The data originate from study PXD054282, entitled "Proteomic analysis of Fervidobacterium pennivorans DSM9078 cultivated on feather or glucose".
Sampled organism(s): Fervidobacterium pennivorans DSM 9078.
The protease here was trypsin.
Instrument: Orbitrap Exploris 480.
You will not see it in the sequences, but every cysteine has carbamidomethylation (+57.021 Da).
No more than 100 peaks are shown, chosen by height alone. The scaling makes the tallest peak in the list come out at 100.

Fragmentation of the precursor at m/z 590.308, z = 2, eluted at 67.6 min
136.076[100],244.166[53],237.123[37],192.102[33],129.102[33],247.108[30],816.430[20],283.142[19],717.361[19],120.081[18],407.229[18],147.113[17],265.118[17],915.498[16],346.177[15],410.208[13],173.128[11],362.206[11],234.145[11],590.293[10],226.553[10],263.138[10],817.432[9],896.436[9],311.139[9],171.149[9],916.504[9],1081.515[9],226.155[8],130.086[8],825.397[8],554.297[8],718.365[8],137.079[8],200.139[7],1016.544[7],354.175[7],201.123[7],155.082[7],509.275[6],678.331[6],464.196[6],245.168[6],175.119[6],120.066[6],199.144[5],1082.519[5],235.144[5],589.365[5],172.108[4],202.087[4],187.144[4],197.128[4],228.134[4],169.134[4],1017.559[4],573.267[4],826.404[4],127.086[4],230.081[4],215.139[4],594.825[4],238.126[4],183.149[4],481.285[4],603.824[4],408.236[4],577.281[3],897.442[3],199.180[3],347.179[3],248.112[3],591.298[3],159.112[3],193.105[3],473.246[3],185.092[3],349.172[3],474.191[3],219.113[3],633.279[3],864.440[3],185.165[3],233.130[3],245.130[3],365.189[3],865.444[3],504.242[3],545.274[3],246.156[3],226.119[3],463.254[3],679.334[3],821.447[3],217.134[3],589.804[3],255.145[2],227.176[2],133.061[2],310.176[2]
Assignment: YTVVYFYPK (99%)
PTMs: none
Formula: C61H82N10O14
Share of listed intensity explained: 67%
From protein: Peroxiredoxin (Ferpe_0299, H9UA97)
Location: 31-39
Protein's organism: Fervidobacterium pennivorans
Annotated peaks:
imm. F 120.081
y1-18 129.102
y1-17 130.086
imm. Y 136.076
imm. Y isotope 137.079
y1 147.113
internal VV-28 171.149
internal TV-28 173.128
internal VV 199.144
internal TV 201.123
y2-18 226.155
internal VY-28 235.144
a2 237.123
a2 isotope 238.126
y2 244.166
y2 isotope 245.168
b2-18 247.108
b2-18 isotope 248.112
internal VY 263.138
b2 265.118
internal YF-28 283.142
internal YF 311.139
b3-18 346.177
b3-18 isotope 347.179
internal VVY 362.206
y3 407.229
y3 isotope 408.236
internal VYF 410.208
b4 463.254
internal VVYF 509.275
y4 554.297
internal VYFY 573.267
y5 717.361
y5 isotope 718.365
y6 816.430
y6 isotope 817.432
y7 915.498
y7 isotope 916.504
y8 1016.544